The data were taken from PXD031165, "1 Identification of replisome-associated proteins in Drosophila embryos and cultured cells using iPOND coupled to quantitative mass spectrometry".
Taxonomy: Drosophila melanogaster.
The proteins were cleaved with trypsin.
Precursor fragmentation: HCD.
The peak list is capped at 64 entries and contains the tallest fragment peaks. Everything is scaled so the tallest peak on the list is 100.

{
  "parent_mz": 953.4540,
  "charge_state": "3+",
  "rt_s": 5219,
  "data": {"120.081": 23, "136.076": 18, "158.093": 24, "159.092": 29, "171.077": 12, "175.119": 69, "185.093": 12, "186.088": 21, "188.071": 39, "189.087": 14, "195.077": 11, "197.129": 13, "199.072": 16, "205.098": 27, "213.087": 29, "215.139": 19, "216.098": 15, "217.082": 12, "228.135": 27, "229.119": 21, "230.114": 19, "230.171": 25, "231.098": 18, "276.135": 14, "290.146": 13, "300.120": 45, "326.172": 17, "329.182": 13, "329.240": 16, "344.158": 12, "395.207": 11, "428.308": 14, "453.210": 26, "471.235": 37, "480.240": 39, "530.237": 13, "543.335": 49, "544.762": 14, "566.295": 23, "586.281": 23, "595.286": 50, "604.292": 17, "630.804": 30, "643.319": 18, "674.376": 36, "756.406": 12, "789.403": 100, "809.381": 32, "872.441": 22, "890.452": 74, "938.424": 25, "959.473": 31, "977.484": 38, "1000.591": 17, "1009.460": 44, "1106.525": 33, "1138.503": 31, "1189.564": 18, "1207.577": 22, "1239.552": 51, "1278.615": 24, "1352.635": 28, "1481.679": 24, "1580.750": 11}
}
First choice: (+229.16)-VVDMDTSETAVELTEAENELYDR
Assignment confidence: very strong
Also possible: nothing close
Molecular formula: C117[13C]4H193N28[15N]O48S
Theoretical neutral mass: 2857.3378 Da
Error: +0.8 ppm
Bonds covered: 21 of 22
Precursor neutral mass: 2857.340 Da
Fragment assignments: 136.076 is Y immonium | 158.093 is y1-NH3+ | 171.077 is TS-H2O internal | 175.119 is y1+ | 189.087 is TS internal | 197.129 is LT-H2O internal | 199.072 is DT-H2O internal | 213.087 is ET-H2O internal | 215.139 is LT internal | 217.082 is DT internal | 229.119 is VE internal | 230.171 is intact tag | 231.098 is ET internal | 290.146 is y2+ | 329.240 is b1+ | 428.308 is b2+ | 453.210 is y3+ | 543.335 is b3+ | 566.295 is y4+ | 674.376 is b4+ | 789.403 is b5+ | 809.381 is y6+ | 872.441 is b6-H2O+ | 890.452 is b6+ | 938.424 is y7+ | 959.473 is b7-H2O+ | 977.484 is b7+ | 1009.460 is y8+ | 1106.525 is b8+ | 1138.503 is y9+ | 1189.564 is b9-H2O+ | 1207.577 is b9+ | 1239.552 is y10+ | 1278.615 is b10+ | 1352.635 is y11+ | 1481.679 is y12+ | 1580.750 is y13+